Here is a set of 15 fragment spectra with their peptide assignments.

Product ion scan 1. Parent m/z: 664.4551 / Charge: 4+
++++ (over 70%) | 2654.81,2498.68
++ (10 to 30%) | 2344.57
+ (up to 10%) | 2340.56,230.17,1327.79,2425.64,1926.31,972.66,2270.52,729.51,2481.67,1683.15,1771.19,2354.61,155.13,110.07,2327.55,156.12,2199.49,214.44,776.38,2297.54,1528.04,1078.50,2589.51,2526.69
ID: (tmt)-AAK(tmt)PK(tmt)AAK(tmt)PK(tmt)AAK(tmt)
Est. probability: 0.90
Peak labels: 972.66 -> y5; 1926.31 -> y10; 2354.61 -> y12 +AK(tmt); 729.51 -> b3 +(tmt)-AAK(tmt); 1683.15 -> b8; 2654.81 -> precursor; 230.17 -> intact tag

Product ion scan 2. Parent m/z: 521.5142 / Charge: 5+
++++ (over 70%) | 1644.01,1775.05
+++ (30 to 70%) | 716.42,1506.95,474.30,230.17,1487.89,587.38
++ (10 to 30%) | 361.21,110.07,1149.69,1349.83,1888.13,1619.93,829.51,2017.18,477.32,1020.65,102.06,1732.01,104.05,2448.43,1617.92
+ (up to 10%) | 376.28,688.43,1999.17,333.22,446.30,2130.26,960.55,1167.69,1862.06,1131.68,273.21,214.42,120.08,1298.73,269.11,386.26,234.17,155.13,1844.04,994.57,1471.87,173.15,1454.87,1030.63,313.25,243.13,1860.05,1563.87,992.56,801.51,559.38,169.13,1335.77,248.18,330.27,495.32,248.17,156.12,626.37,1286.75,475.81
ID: (tmt)-MILEIMHK(tmt)EAK(tmt)DTK(tmt)
Est. probability: 0.99
Peak labels: 376.28 -> y1 +K(tmt); 477.32 -> y2 +T; 1020.65 -> y5 +AK(tmt)D; 1149.69 -> y6 +E; 1506.95 -> y7 +K(tmt); 1644.01 -> y8 +H; 1775.05 -> y9 +M; 1888.13 -> y10 +I; 2017.18 -> y11 +E; 2130.26 -> y12 +L; 361.21 -> b1 +(tmt)-M; 474.30 -> b2 +I; 587.38 -> b3 +L; 716.42 -> b4 +E; 829.51 -> b5 +I; 960.55 -> b6 +M; 1454.87 -> b8 +HK(tmt); 1131.68 -> y6-H2O; 1999.17 -> y11-H2O; 333.22 -> a1; 446.30 -> a2; 559.38 -> a3; 688.43 -> a4; 801.51 -> a5; 243.13 -> int. LE; 269.11 -> int. MH; 495.32 -> int. HK(tmt); 626.37 -> int. MHK(tmt); 102.06 -> immonium E; 104.05 -> immonium M; 110.07 -> immonium H; 230.17 -> intact tag

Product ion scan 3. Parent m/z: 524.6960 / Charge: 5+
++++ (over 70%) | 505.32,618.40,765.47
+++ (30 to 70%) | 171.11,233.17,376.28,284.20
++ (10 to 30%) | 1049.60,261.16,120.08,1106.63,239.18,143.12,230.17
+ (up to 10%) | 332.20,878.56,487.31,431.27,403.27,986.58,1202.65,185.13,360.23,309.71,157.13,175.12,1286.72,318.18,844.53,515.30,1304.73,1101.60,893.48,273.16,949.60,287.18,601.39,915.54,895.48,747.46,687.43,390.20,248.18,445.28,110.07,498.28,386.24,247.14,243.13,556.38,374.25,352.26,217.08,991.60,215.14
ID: (tmt)-QK(tmt)EFDPTITDASLSLPSRR
Est. probability: 0.90
Peak labels: 175.12 -> y1 +R; 515.30 -> y4 +PSR; 915.54 -> y8; 986.58 -> y9 +A; 1101.60 -> y10 +D; 1202.65 -> y11 +T; 844.53 -> b3 +(tmt)-QK(tmt)E; 991.60 -> b4 +F; 1106.63 -> b5 +D; 1304.73 -> b7 +PT; 498.28 -> y4-NH3; 1286.72 -> b7-H2O; 120.08 -> immonium F; 230.17 -> intact tag

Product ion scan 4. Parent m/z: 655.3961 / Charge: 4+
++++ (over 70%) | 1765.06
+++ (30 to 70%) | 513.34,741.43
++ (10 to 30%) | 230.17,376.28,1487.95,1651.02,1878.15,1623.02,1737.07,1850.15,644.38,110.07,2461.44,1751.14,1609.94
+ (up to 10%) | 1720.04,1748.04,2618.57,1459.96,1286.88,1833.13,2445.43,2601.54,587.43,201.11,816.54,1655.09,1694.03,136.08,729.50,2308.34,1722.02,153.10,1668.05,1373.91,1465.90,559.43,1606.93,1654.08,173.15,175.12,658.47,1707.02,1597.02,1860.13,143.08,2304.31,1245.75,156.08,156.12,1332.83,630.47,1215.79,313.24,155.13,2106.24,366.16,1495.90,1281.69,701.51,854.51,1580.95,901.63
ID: (tmt)-K(tmt)AASLK(tmt)SNYNLPMHK(tmt)
Est. probability: 0.99
Peak labels: 376.28 -> y1 +K(tmt); 513.34 -> y2 +H; 644.38 -> y3 +M; 741.43 -> y4 +P; 854.51 -> y5 +L; 587.43 -> b1 +(tmt)-K(tmt); 658.47 -> b2 +A; 729.50 -> b3 +A; 816.54 -> b4 +S; 1286.88 -> b6 +LK(tmt); 1373.91 -> b7 +S; 1487.95 -> b8 +N; 1651.02 -> b9 +Y; 1765.06 -> b10 +N; 1878.15 -> b11 +L; 2106.24 -> b13 +PM; 1748.04 -> b10-NH3; 1860.13 -> b11-H2O; 559.43 -> a1; 630.47 -> a2; 701.51 -> a3; 1459.96 -> a8; 1623.02 -> a9; 1737.07 -> a10; 1850.15 -> a11; 2618.57 -> precursor; 143.08 -> int. AA; 366.16 -> int. PMH; 110.07 -> immonium H; 136.08 -> immonium Y; 230.17 -> intact tag

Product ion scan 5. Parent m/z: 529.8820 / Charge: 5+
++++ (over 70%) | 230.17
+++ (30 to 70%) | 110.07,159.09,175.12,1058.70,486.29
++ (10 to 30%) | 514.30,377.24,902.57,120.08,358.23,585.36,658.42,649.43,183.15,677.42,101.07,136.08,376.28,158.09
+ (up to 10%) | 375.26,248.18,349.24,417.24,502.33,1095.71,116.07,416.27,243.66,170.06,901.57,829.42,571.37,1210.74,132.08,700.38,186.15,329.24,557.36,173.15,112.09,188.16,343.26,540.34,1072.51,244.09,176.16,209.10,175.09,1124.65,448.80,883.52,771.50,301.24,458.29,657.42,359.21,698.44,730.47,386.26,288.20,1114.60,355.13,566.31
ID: (tmt)-FHWEQDQIAHMK(tmt)NYIAR
Est. probability: 0.90
Peak labels: 175.12 -> y1 +R; 1124.65 -> y7; 377.24 -> b1 +(tmt)-F; 514.30 -> b2 +H; 700.38 -> b3 +W; 829.42 -> b4 +E; 1072.51 -> b6 +QD; 158.09 -> y1-NH3; 349.24 -> a1; 101.07 -> immonium Q; 110.07 -> immonium H; 112.09 -> immonium R-NH3; 120.08 -> immonium F; 136.08 -> immonium Y; 159.09 -> immonium W; 230.17 -> intact tag

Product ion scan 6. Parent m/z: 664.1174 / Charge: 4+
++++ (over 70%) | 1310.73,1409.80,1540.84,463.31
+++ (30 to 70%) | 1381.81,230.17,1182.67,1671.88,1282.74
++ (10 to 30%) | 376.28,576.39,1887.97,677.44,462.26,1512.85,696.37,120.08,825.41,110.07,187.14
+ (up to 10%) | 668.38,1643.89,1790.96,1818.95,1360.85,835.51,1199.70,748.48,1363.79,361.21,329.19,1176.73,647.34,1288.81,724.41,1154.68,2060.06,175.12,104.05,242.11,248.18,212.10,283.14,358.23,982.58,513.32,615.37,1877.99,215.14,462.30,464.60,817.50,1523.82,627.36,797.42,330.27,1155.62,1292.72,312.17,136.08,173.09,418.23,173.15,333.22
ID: (tmt)-MTPHEK(tmt)QVMMFSATLSK(tmt)
Est. probability: 0.99
Peak labels: 376.28 -> y1 +K(tmt); 463.31 -> y2 +S; 576.39 -> y3 +L; 677.44 -> y4 +T; 748.48 -> y5 +A; 835.51 -> y6 +S; 982.58 -> y7 +F; 361.21 -> b1 +(tmt)-M; 462.26 -> b2 +T; 696.37 -> b4 +PH; 825.41 -> b5 +E; 1182.67 -> b6 +K(tmt); 1310.73 -> b7 +Q; 1409.80 -> b8 +V; 1540.84 -> b9 +M; 1671.88 -> b10 +M; 1818.95 -> b11 +F; 817.50 -> y6-H2O; 1292.72 -> b7-H2O; 1523.82 -> b9-NH3; 1887.97 -> b12-H2O; 2060.06 -> b14-H2O; 333.22 -> a1; 668.38 -> a4; 797.42 -> a5; 1154.68 -> a6; 1282.74 -> a7; 1381.81 -> a8; 1512.85 -> a9; 1643.89 -> a10; 1790.96 -> a11; 173.09 -> int. AT; 187.14 -> int. TL-CO; 215.14 -> int. TL; 615.37 -> int. EK(tmt)Q; 104.05 -> immonium M; 110.07 -> immonium H; 120.08 -> immonium F; 230.17 -> intact tag

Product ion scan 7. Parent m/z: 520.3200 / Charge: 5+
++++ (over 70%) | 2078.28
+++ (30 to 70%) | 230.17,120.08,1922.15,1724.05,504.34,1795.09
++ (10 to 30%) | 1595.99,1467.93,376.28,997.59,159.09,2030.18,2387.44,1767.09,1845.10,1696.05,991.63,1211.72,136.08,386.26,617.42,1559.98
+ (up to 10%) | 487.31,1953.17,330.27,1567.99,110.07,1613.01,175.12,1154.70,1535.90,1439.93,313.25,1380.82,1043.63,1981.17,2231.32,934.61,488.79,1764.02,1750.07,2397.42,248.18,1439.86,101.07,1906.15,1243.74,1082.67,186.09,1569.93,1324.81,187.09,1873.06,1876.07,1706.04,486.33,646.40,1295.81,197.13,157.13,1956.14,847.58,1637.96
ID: (tmt)-THK(tmt)GDIK(tmt)QQAWIQK(tmt)
Est. probability: 0.99
Peak labels: 376.28 -> y1 +K(tmt); 504.34 -> y2 +Q; 617.42 -> y3 +I; 997.59 -> b5; 1467.93 -> b7 +IK(tmt); 1595.99 -> b8 +Q; 1724.05 -> b9 +Q; 1795.09 -> b10 +A; 1981.17 -> b11 +W; 486.33 -> y2-H2O; 487.31 -> y2-NH3; 1706.04 -> b9-H2O; 1439.93 -> a7; 1567.99 -> a8; 1696.05 -> a9; 1767.09 -> a10; 1953.17 -> a11; 101.07 -> immonium Q; 110.07 -> immonium H; 159.09 -> immonium W; 230.17 -> intact tag

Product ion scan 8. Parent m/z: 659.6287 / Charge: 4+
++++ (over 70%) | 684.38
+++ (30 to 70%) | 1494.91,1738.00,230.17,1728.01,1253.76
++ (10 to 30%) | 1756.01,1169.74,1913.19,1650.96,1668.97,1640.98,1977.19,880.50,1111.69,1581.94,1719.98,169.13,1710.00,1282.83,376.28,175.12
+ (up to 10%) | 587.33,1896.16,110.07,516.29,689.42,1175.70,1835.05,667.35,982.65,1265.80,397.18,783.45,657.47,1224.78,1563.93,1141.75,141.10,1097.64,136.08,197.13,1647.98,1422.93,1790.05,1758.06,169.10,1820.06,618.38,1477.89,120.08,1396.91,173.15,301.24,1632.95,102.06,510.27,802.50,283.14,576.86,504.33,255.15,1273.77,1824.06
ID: (tmt)-RLPSK(tmt)ELPDSSSPVPANNIR
Est. probability: 0.99
Peak labels: 175.12 -> y1 +R; 516.29 -> y4 +NNI; 587.33 -> y5 +A; 684.38 -> y6 +P; 783.45 -> y7 +V; 880.50 -> y8 +P; 1169.74 -> b6; 1282.83 -> b7 +L; 1494.91 -> b9 +PD; 1581.94 -> b10 +S; 1668.97 -> b11 +S; 1756.01 -> b12 +S; 667.35 -> y6-NH3; 576.86 -> b6-NH3++; 1265.80 -> b7-NH3; 1477.89 -> b9-NH3; 1563.93 -> b10-H2O; 1650.96 -> b11-H2O; 1738.00 -> b12-H2O; 1835.05 -> b13-H2O; 1141.75 -> a6; 1640.98 -> a11; 1728.01 -> a12; 141.10 -> int. PA-CO; 169.10 -> int. PA; 169.13 -> int. PV-CO; 197.13 -> int. PV; 283.14 -> int. PAN; 397.18 -> int. PANN; 510.27 -> int. PANNI; 102.06 -> immonium E; 230.17 -> intact tag

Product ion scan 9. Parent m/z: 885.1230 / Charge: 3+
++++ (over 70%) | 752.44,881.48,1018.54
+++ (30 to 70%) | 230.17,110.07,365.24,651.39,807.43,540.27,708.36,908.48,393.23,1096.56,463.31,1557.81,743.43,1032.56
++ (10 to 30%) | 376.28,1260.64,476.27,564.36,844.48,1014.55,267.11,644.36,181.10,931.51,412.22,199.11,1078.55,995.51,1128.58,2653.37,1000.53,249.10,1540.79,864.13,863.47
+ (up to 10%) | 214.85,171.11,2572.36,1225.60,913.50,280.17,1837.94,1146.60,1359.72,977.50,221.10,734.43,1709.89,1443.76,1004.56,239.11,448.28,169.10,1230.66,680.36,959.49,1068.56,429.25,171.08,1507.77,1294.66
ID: (tmt)-YM(ox)PAVTSTPTVNQHETSTSK(tmt)
Est. probability: 0.99
Peak labels: 376.28 -> y1 +K(tmt); 463.31 -> y2 +S; 564.36 -> y3 +T; 651.39 -> y4 +S; 752.44 -> y5 +T; 881.48 -> y6 +E; 1018.54 -> y7 +H; 1146.60 -> y8 +Q; 1260.64 -> y9 +N; 1359.72 -> y10 +V; 680.36 -> y10++; 1557.81 -> y12 +PT; 393.23 -> b1 +(tmt)-Y; 540.27 -> b2 +M(ox); 708.36 -> b4 +PA; 807.43 -> b5 +V; 908.48 -> b6 +T; 995.51 -> b7 +S; 1096.56 -> b8 +T; 1294.66 -> b10 +PT; 1507.77 -> b12 +VN; 734.43 -> y5-H2O; 863.47 -> y6-H2O; 1000.53 -> y7-H2O; 1128.58 -> y8-H2O; 1540.79 -> y12-NH3; 476.27 -> b2-CH4SO; 644.36 -> b4-CH4SO; 743.43 -> b5-CH4SO; 844.48 -> b6-CH4SO; 931.51 -> b7-CH4SO; 977.50 -> b7-H2O; 1032.56 -> b8-CH4SO; 1078.55 -> b8-H2O; 1230.66 -> b10-CH4SO; 1443.76 -> b12-CH4SO; 1837.94 -> b15-CH4SO; 365.24 -> a1; 1068.56 -> a8; 2653.37 -> precursor; 169.10 -> int. PA; 171.11 -> int. AV; 181.10 -> int. TP-H2O; 199.11 -> int. TP; 239.11 -> int. HE-CO; 249.10 -> int. HE-H2O; 267.11 -> int. HE; 412.22 -> int. PTVN; 110.07 -> immonium H; 230.17 -> intact tag

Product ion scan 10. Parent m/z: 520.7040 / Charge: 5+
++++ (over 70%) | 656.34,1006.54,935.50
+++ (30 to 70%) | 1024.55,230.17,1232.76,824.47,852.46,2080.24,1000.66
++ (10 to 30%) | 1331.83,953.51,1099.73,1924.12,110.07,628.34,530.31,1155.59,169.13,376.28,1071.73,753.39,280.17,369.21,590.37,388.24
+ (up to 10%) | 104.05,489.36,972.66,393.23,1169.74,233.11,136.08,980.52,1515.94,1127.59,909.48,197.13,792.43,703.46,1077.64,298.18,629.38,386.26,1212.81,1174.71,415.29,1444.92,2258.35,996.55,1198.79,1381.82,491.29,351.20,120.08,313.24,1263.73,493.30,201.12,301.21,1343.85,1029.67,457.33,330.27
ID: (tmt)-ASMHPVTAMLVGK(tmt)DLK(tmt)VD
Est. probability: 0.99
Peak labels: 233.11 -> y2 +VD; 590.37 -> y3 +K(tmt); 703.46 -> y4 +L; 1232.76 -> y7 +GK(tmt)D; 1331.83 -> y8 +V; 1444.92 -> y9 +L; 301.21 -> b1 +(tmt)-A; 388.24 -> b2 +S; 656.34 -> b4 +MH; 753.39 -> b5 +P; 852.46 -> b6 +V; 953.51 -> b7 +T; 1024.55 -> b8 +A; 1155.59 -> b9 +M; 935.50 -> b7-H2O; 1006.54 -> b8-H2O; 491.29 -> a3; 628.34 -> a4; 824.47 -> a6; 996.55 -> a8; 1127.59 -> a9; 169.13 -> int. PV-CO; 197.13 -> int. PV; 201.12 -> int. VT; 280.17 -> int. PVT-H2O; 298.18 -> int. PVT; 369.21 -> int. PVTA; 415.29 -> int. GK(tmt); 457.33 -> int. K(tmt)V; 530.31 -> int. GK(tmt)D; 629.38 -> int. VGK(tmt)D; 104.05 -> immonium M; 110.07 -> immonium H; 230.17 -> intact tag

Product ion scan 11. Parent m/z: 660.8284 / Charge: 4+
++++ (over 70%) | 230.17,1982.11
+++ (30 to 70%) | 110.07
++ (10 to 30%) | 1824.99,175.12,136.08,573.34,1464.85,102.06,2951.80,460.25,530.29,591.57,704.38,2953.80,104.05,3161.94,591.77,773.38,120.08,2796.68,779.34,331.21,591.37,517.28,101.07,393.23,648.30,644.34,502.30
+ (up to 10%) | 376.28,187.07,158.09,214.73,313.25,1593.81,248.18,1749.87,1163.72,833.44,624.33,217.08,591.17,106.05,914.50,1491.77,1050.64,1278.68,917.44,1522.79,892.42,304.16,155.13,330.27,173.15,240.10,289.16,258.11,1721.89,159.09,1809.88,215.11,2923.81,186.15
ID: (tmt)-YHNEM(ox)K(tmt)SWEEQMIEVGR
Est. probability: 0.95
Peak labels: 175.12 -> y1 +R; 331.21 -> y3 +VG; 460.25 -> y4 +E; 573.34 -> y5 +I; 704.38 -> y6 +M; 393.23 -> b1 +(tmt)-Y; 530.29 -> b2 +H; 644.34 -> b3 +N; 773.38 -> b4 +E; 158.09 -> y1-NH3; 215.11 -> y2-NH3; 502.30 -> a2; 101.07 -> immonium Q; 102.06 -> immonium E; 104.05 -> immonium M; 110.07 -> immonium H; 136.08 -> immonium Y; 159.09 -> immonium W; 230.17 -> intact tag

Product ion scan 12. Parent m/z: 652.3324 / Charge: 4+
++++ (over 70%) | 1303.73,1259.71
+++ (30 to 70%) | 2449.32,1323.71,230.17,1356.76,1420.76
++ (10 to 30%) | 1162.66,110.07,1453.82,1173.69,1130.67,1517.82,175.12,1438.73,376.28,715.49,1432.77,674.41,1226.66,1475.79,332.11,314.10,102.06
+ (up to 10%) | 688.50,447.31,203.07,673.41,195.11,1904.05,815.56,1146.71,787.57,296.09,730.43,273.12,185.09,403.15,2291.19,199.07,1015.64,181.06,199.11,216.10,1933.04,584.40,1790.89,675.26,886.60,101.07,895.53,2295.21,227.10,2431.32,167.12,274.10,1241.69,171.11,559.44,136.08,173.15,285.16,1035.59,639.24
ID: (ac)-SSDASQGVITTPPPPSM(ox)PHK(tmt)ER
Est. probability: 0.90
Peak labels: 175.12 -> y1 +R; 895.53 -> y5; 1226.66 -> y8 +PSM(ox); 1323.71 -> y9 +P; 1420.76 -> y10 +P; 1517.82 -> y11 +P; 332.11 -> b3 +(ac)-SSD; 403.15 -> b4 +A; 675.26 -> b7 +SQG; 1162.66 -> y8-CH4SO; 1259.71 -> y9-CH4SO; 1356.76 -> y10-CH4SO; 1453.82 -> y11-CH4SO; 199.07 -> b2-H2O; 314.10 -> b3-H2O; 102.06 -> a1; 273.12 -> int. SQG; 274.10 -> int. SDA; 285.16 -> int. QGV; 101.07 -> immonium Q; 110.07 -> immonium H; 230.17 -> intact tag

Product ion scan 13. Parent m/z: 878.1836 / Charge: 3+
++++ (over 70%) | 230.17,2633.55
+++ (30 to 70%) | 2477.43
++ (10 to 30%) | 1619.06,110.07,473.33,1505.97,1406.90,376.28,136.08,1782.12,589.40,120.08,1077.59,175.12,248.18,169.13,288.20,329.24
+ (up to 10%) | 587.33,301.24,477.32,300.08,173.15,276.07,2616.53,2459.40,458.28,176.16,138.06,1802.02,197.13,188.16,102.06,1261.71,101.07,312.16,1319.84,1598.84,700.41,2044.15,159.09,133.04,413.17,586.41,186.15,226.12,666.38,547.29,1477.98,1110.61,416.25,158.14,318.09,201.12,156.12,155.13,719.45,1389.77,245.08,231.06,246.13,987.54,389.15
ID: (tmt)-VEELSQALSQK(tmt)ELEITK(tmt)
Est. probability: 0.90
Peak labels: 376.28 -> y1 +K(tmt); 477.32 -> y2 +T; 719.45 -> y4 +EI; 329.24 -> b1 +(tmt)-V; 458.28 -> b2 +E; 587.33 -> b3 +E; 700.41 -> b4 +L; 301.24 -> a1; 101.07 -> immonium Q; 102.06 -> immonium E; 230.17 -> intact tag

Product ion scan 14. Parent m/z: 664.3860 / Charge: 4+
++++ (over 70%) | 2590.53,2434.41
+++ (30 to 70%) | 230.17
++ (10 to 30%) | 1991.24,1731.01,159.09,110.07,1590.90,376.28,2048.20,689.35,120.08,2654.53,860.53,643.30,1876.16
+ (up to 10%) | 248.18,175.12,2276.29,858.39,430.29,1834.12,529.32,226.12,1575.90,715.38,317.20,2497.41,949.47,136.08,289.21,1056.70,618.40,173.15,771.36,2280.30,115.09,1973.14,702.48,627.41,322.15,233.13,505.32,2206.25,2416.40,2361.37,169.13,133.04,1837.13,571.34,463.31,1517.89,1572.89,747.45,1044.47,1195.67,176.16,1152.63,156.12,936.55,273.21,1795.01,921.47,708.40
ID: (tmt)-SVTM(ox)DK(tmt)WK(tmt)DIELEK(tmt)
Est. probability: 0.90
Peak labels: 376.28 -> y1 +K(tmt); 505.32 -> y2 +E; 618.40 -> y3 +L; 747.45 -> y4 +E; 860.53 -> y5 +I; 1876.16 -> y9; 317.20 -> b1 +(tmt)-S; 1795.01 -> b9; 715.38 -> b5-CH4SO; 1731.01 -> b9-CH4SO; 1973.14 -> b11-CH4SO; 289.21 -> a1; 2654.53 -> precursor; 159.09 -> immonium W; 230.17 -> intact tag

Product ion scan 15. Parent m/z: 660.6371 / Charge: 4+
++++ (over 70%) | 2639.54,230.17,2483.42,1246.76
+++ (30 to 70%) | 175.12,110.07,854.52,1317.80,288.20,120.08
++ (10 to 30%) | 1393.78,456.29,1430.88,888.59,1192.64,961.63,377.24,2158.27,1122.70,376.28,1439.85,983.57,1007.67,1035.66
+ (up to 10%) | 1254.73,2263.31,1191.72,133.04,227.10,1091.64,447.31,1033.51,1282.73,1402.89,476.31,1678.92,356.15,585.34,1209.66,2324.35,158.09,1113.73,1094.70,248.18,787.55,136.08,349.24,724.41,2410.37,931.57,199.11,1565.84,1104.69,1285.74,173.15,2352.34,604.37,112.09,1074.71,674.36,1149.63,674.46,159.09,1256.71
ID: (tmt)-FVQK(tmt)LGDALPEEIREPALR
Est. probability: 0.99
Peak labels: 175.12 -> y1 +R; 288.20 -> y2 +L; 456.29 -> y4 +PA; 585.34 -> y5 +E; 854.52 -> y7 +IR; 983.57 -> y8 +E; 1209.66 -> y10 +PE; 1393.78 -> y12 +AL; 1565.84 -> y14 +GD; 1678.92 -> y15 +L; 2263.31 -> y18 +VQK(tmt); 377.24 -> b1 +(tmt)-F; 476.31 -> b2 +V; 604.37 -> b3 +Q; 961.63 -> b4 +K(tmt); 1074.71 -> b5 +L; 1246.76 -> b7 +GD; 1317.80 -> b8 +A; 1430.88 -> b9 +L; 2352.34 -> b17; 158.09 -> y1-NH3; 724.41 -> y6-NH3; 1192.64 -> y10-NH3; 1113.73 -> b6-H2O; 349.24 -> a1; 1402.89 -> a9; 2324.35 -> a17; 2639.54 -> precursor; 199.11 -> int. PE-CO; 227.10 -> int. PE; 356.15 -> int. PEE; 112.09 -> immonium R-NH3; 120.08 -> immonium F; 230.17 -> intact tag

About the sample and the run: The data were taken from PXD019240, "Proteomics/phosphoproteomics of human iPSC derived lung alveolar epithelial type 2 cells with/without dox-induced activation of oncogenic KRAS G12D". Material from Homo sapiens was analysed. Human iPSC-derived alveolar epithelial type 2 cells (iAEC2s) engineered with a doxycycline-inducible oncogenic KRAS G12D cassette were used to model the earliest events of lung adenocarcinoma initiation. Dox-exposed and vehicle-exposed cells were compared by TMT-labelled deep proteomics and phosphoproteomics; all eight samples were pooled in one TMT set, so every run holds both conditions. The enzyme used for digestion was trypsin. Instrument = Q Exactive HF-X. The software merged each recognised isotope cluster into one peak at charge 1.